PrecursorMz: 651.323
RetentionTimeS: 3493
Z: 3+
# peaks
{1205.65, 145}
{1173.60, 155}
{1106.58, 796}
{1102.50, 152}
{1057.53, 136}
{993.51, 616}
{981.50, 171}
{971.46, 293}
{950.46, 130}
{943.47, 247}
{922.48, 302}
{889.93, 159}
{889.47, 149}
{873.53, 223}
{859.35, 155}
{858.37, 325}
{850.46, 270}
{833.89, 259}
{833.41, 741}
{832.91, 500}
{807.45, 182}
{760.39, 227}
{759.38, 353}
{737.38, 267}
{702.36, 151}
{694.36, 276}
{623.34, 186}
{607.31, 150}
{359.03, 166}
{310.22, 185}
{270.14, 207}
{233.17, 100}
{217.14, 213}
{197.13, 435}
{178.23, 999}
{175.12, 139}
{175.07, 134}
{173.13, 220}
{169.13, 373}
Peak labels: y3^2 +FVK (197.13), y5 +ET (623.34), y6 +N (737.38), y7 +L (850.46), y8 +M (981.50), y14^2 (759.38), y15^2 +F (832.91), b2 +SS (175.07), b9 (858.37), b10 +I (971.46), b11 +M (1102.50), b3-18 (270.14), y15^2 M+1 (833.41)
Candidates:
#1 SSIFDASAGIMLNETFVK with a sodium ion in place of a proton (+21.982 Da); the site is not settled (prob. 90%)
Precursor neutral mass: 1950.947 Da

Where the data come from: Species of origin: Pyropia haitanensis. Experimental condition: material: thalli; treatment: hydrated (control). Protease for the digest: trypsin. Spectra were recorded on Orbitrap Fusion Lumos using HCD fragmentation.